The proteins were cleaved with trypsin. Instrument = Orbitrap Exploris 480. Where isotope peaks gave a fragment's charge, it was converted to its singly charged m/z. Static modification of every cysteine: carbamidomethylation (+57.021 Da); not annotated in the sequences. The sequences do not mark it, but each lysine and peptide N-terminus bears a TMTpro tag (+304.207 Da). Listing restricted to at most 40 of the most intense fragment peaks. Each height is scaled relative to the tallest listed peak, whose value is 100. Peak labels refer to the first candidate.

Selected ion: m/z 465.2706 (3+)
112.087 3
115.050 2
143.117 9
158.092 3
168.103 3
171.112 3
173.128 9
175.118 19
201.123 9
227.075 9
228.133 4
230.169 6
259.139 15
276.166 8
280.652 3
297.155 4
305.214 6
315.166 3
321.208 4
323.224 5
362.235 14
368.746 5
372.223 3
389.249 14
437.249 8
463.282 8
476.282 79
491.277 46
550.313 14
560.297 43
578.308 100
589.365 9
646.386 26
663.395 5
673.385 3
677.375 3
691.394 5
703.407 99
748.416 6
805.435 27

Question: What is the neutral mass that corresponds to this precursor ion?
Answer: A neutral mass of 1392.790 Da follows from (m/z − 1.00728) × 3.

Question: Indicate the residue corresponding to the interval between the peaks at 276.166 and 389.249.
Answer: For a gap of 113.083, the match is leucine or isoleucine (L/I), with residue mass 113.084.

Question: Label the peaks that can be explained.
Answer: y1 (175.118); y2 (276.166); y3 (389.249); y4 (476.282); y5 (589.365); y6 (646.386); y7 (703.407); b1 (362.235); b2 (491.277); b3 (578.308); b4 (691.394); b5 (748.416); b6 (805.435); y1-NH3 (158.092); y2-NH3 (259.139); y3-NH3 (372.223); b3-H2O (560.297); b4-H2O (673.385); a2 (463.282); a3 (550.313); a4 (663.395); int(GG) (115.050); int(LG-CO) (143.117); int(LG) (171.112); int(SL-CO) (173.128); int(SL) (201.123); int(LGG) (228.133); int(SLGG) (315.166); imm. R-NH3 (112.087); tag ion (305.214)

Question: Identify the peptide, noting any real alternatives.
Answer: GESLGGLSLTR - 99%

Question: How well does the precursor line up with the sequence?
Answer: The theoretical value, m/z 465.2705, yields a relative error of +0.2 ppm.

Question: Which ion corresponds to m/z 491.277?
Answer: The signal at m/z 491.277 is annotated b2: the first 2 residues (GE), charge 1+.

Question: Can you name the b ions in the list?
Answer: b1, b2, b3, b4, b5 and b6.

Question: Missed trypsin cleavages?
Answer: None were missed.